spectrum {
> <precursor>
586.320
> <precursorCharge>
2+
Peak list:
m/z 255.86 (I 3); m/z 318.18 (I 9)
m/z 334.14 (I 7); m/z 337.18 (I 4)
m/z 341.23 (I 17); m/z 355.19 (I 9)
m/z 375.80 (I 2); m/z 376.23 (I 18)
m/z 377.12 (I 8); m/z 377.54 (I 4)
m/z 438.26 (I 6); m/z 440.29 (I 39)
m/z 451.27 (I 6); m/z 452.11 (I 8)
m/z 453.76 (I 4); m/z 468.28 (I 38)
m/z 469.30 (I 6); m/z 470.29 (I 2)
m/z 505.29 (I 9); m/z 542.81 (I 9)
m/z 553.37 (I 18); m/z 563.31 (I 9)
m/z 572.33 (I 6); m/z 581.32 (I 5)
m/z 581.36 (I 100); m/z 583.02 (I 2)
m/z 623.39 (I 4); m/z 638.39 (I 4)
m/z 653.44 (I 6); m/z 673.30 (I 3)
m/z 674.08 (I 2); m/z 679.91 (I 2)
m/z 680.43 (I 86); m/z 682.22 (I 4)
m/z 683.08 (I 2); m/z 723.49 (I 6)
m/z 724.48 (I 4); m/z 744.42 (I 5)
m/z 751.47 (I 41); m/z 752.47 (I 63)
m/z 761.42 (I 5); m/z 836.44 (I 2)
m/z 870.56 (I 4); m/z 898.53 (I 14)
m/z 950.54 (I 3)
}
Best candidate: no reliable match
Observed mass: 1170.625 Da

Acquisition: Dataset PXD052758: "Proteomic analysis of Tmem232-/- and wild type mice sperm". Sample from Mus musculus. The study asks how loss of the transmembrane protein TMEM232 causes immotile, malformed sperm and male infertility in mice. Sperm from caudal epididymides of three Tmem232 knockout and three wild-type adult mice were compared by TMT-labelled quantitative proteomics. Sample conditions: material: sperm from caudal epididymis; time: 8 weeks old; multiplexed genotypes: Tmem232 knockout and wild type. The proteins were cleaved with trypsin. The mass spectrometer was timsTOF Pro. Note that fragments of known charge are reported as if singly charged.